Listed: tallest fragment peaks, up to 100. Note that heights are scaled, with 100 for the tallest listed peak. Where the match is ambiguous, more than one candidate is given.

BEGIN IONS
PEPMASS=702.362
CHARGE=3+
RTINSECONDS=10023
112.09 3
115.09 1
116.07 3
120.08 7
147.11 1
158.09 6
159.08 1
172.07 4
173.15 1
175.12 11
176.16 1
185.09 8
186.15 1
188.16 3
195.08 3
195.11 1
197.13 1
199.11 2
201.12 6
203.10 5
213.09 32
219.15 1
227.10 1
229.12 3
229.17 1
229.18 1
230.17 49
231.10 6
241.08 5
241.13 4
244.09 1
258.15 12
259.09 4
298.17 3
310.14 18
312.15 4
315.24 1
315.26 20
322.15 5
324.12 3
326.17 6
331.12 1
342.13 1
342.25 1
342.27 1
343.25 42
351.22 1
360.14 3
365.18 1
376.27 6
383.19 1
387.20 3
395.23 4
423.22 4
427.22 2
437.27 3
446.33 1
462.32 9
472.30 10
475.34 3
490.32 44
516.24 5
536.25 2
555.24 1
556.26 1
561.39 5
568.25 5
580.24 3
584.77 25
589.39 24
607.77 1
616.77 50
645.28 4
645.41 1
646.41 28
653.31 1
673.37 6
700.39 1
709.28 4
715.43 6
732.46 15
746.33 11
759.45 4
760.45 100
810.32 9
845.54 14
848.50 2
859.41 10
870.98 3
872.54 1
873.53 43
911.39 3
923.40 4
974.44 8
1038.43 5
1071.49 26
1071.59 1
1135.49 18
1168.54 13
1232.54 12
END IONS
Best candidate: [+229.1629]-LFVGNLPPDITEEEM[+15.9949]R
Match confidence: 99%
Mods: a TMT 6/10/11-plex tag on the N-terminus and oxidation on M15
Calculated mass: 2104.0713 Da
Explained intensity: 88%
Neutral mass: 2104.064 Da
Fragment matches: {"imm. R-NH3": 112.09, "imm. F": 120.08, "y1-NH3": 158.09, "GN internal": 172.07, "y1": 175.12, "PD-CO internal": 185.09, "PP internal": 195.11, "DI-CO internal": 201.12, "TE-CO internal": 203.10, "PD internal": 213.09, "DI internal": 229.12, "intact tag": 230.17, "TE internal": 231.10, "EE-H2O internal": 241.08, "y2-CH4SO": 258.15, "EE internal": 259.09, "PPD internal": 310.14, "a1": 315.26, "y2": 322.15, "PDI internal": 326.17, "TEE-H2O internal": 342.13, "b1": 343.25, "TEE internal": 360.14, "y3-CH4SO": 387.20, "LPPD internal": 423.22, "PDIT internal": 427.22, "a2": 462.32, "b2": 490.32, "y4-CH4SO": 516.24, "y9-CH4SO²⁺": 536.25, "PDITE internal": 556.26, "a3": 561.39, "y9²⁺": 568.25, "y4": 580.24, "y10-CH4SO²⁺": 584.77, "b3": 589.39, "y10-H2O²⁺": 607.77, "y10²⁺": 616.77, "y5-CH4SO": 645.28, "b4": 646.41, "PPDITE internal": 653.31, "y5": 709.28, "a5": 732.46, "y6-CH4SO": 746.33, "b5": 760.45, "y6": 810.32, "a6": 845.54, "y7-CH4SO": 859.41, "b6": 873.53, "y8-CH4SO": 974.44, "y8": 1038.43, "y9-CH4SO": 1071.49, "y9": 1135.49, "y10-CH4SO": 1168.54, "y10": 1232.54}

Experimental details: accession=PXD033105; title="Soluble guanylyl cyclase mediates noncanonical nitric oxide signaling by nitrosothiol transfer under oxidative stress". The study covers Mus musculus and Rattus norvegicus. Proteins were subjected to digestion with trypsin. The measurements were made on Q Exactive HF.